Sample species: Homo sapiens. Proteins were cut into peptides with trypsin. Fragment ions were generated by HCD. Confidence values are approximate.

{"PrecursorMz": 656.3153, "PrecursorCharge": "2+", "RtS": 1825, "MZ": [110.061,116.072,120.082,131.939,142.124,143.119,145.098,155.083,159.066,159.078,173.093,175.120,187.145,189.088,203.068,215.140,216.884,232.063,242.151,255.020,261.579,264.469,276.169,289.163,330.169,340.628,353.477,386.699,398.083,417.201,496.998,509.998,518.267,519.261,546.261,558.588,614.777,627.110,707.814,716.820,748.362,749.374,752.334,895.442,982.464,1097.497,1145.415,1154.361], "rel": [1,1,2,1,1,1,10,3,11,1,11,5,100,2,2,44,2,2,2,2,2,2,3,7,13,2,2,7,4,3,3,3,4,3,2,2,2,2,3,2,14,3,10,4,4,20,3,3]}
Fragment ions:
- 175.12: y1
- 276.17: y2
- 518.27: y4
- 748.36: y6
- 895.44: y7
- 982.46: y8
- 1097.50: y9
- 215.14: b2
- 330.17: b3
- 417.20: b4
- 546.26: b5-H2O
- 187.15: a2
- 203.07: int DS
- 120.08: immonium F
Shortlist:
1. TIDSFTQ[+0.9840]NQTR, 65%
2. TIDSFTQN[+0.9840]QTR, 20%
3. TIDSFTQNQ[+0.9840]TR, 15%
These differ only in where the modification sits.
Protein match: Kinase D-interacting substrate of 220 kDa (KIDINS220, Q9ULH0)